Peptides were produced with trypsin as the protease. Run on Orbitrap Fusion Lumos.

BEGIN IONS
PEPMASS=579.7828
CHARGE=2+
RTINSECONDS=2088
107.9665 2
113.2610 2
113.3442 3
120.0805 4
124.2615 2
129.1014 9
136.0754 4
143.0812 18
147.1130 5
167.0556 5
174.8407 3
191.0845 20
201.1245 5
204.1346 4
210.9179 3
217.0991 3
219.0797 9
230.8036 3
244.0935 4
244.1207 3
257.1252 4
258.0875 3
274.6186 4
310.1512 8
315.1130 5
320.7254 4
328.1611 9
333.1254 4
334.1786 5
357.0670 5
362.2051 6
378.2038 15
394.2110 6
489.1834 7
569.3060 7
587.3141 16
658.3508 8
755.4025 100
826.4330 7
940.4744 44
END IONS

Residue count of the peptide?
The peptide has 14 residues.

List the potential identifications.
SMGGAPAGPAGTGK (99%)

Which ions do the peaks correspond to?
147.1130: y1+, 204.1346: y2+, 362.2051: y4+, 587.3141: y7+, 658.3508: y8+, 755.4025: y9+, 378.2038: y9++, 826.4330: y10+, 940.4744: y12+, 219.0797: b2+, 333.1254: b4+, 129.1014: y1-H2O+, 569.3060: y7-H2O+, 258.0875: b3-H2O+, 315.1130: b4-H2O+, 191.0845: a2+, 394.2110: PAGPA internal

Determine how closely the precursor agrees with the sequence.
theoretical_mz=579.7822; error=+1.0 ppm.

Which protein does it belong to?
AAA+ ATPase domain-containing protein (g.40553, A0A1B6F8M3, Cuerna arida), residues 1858 to 1871; the same sequence is also encoded elsewhere (other genes: 1).